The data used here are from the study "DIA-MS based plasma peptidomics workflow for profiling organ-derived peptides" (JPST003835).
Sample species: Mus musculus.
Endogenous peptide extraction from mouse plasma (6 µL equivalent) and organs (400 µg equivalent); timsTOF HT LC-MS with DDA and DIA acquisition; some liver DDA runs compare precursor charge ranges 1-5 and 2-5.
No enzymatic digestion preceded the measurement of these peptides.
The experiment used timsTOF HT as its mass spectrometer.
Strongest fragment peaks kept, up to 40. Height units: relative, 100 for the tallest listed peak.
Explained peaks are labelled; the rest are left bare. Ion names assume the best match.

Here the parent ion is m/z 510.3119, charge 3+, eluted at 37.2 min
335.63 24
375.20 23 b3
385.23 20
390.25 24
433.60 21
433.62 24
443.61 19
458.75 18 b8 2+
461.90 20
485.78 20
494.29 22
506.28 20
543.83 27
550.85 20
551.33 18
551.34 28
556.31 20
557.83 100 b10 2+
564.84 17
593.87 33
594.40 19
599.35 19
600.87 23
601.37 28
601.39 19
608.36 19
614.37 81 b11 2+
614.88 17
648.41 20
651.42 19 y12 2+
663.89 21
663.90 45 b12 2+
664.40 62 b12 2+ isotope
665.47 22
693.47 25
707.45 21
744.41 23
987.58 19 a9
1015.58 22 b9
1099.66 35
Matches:
1. (+42.01)-GKFMKPGKVVLVLA (prob. 90%)
Mods: acetylation on the N-terminus | Calculated mass: 1527.9211 Da | Mass error: -4.7 ppm | Matched intensity: 36% | Backbone bonds with an ion: 7 of 13 | Protein: Large ribosomal subunit protein eL27 (Rpl27, P61358)